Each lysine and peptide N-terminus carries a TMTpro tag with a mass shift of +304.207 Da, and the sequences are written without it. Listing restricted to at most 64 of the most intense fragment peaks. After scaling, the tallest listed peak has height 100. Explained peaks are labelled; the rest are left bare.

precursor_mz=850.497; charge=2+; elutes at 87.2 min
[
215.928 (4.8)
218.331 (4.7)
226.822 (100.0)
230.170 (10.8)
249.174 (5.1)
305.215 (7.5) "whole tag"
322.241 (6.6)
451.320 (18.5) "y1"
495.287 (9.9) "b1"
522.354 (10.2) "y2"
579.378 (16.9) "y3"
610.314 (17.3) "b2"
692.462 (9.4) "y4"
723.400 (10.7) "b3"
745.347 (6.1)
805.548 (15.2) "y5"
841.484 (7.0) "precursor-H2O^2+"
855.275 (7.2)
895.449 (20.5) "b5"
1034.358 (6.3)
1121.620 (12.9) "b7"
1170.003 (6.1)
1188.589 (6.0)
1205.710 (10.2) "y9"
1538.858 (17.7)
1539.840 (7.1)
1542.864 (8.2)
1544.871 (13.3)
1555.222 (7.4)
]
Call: W(kyn)DLGDILGAK, 0.90
PTMs: oxidation to kynurenine on W1
Chemical formula: C65[13C]14H128N14[15N]4O22
Calculated monoisotopic mass: 1698.9802 Da
Share of listed intensity explained: 43%
Cleavages seen: 8 of 9
Order not fixed by the main ion series: G4-D5

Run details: The proteins had been digested by trypsin. Data acquired on Orbitrap Fusion Lumos.